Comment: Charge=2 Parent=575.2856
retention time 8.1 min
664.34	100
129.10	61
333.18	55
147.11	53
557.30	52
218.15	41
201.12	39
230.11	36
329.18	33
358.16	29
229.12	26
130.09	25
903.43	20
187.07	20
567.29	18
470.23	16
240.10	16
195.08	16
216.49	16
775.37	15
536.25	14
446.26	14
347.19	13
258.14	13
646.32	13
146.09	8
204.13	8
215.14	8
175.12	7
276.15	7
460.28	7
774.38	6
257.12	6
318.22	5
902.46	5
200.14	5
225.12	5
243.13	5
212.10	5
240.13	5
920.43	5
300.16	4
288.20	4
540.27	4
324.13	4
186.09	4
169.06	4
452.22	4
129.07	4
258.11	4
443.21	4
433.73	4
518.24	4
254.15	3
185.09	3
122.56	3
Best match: TQQQPPHGEK
How sure: near certain
Modifications: none
Molecular formula: C48H76N16O17
Bonds covered: 7 of 9
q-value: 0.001
Protein match: Valine--tRNA ligase (Vars1, Q9Z1Q9)
Location: 253-262
Precursor neutral mass: 1148.557 Da
Assigned peaks: 129.10 y1-H2O | 130.09 y1-NH3 | 147.11 y1 | 169.06 internal GE-H2O | 187.07 internal GE | 212.10 b2-H2O | 230.11 b2 | 257.12 internal QQ | 258.14 y2-H2O | 276.15 y2 | 324.13 internal HGE | 333.18 y3 | 452.22 y4-H2O | 470.23 y4 | 518.24 internal PPHGE | 567.29 y5 | 646.32 y6-H2O | 664.34 y6 | 774.38 y7-H2O | 775.37 y7-NH3 | 903.43 y8-NH3

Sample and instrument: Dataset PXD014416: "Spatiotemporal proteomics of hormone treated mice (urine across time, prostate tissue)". Biological source: Mus musculus. Urine: 3 kDa filter, urea in-solution trypsin digestion, C18 desalting. Prostate: SDS/deoxycholate homogenization, 30 kDa filter-aided trypsin digestion, SCX and C18 cleanup. NanoLC C18, Q Exactive HF, top-15 DDA HCD, label-free. Sample conditions: material: prostate; treatment: untreated; time: 8 weeks. Peptides were produced with trypsin as the protease. Dissociation method: HCD.